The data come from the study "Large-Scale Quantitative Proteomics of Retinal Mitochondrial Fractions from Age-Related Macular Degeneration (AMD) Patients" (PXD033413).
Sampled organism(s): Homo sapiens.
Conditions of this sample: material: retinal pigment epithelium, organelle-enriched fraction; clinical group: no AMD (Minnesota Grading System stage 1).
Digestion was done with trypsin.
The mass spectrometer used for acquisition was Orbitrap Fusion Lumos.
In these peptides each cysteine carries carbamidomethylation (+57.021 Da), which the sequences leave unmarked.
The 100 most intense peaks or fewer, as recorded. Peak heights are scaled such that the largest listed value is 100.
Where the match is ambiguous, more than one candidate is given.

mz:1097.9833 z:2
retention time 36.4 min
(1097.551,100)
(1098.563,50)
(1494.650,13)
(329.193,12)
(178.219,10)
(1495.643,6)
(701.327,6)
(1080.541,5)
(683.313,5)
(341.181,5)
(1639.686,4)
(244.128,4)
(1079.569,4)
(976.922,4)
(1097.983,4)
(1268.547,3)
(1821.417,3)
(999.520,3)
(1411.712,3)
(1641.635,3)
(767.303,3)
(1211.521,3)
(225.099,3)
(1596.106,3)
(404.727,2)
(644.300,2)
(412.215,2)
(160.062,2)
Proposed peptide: LEHSSFPEGPGPGSGDEAN(deam)GPR
Certainty: 0.90
Chemical formula: C92H135N27O36 | Calculated mass: 2193.9563 Da | Mass error: -1.9 ppm | Share of listed intensity explained: 23% | Bonds covered: 6 of 21 | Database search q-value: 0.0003 | Protein's organism: Homo sapiens | Observed mass: 2193.952 Da
Peak annotations:
329.19	y3 +GPR
644.30	y6 +EAN(deam)
1211.52	y13
1268.55	y14 +G
1494.65	y16 +PE
976.92	y20++
701.33	b6
683.31	b6-H2O
1097.98	p++
225.10	int(HS)
1495.64	y16 13C